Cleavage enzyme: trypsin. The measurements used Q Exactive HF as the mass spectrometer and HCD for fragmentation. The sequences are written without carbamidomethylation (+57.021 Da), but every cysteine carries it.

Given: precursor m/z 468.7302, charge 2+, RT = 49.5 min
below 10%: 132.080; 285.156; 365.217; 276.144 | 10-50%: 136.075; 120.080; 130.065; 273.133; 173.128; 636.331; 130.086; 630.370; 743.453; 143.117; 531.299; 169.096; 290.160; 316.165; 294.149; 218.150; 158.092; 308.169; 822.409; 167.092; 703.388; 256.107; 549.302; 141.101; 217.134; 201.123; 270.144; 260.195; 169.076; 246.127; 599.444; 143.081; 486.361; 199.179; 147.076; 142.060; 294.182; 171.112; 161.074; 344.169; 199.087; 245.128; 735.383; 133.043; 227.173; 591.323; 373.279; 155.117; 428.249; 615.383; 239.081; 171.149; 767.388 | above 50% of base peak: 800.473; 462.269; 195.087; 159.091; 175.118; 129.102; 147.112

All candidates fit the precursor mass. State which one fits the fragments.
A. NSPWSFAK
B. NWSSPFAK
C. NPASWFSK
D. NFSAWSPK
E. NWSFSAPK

B (NWSSPFAK). Compare the matched b and y ions: 5 for A, 7 for B, 2 for C, 2 for D and 4 for E.

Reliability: almost certain
Fragment annotation: [(120.080, "Imm-F"), (129.102, "y1-H2O"), (130.086, "y1-NH3"), (147.112, "y1"), (159.091, "Imm-W"), (201.123, "y2-NH3"), (218.150, "y2"), (273.133, "a2"), (316.165, "internal PFA"), (365.217, "y3"), (462.269, "y4"), (549.302, "y5"), (636.331, "y6"), (822.409, "y7")]
Probable co-eluting peptide: HGLVGLWR (2+), giving y1 175.118, b2 195.087, b3 308.169, y4 531.299, y5 630.370, y6 743.453, y7 800.473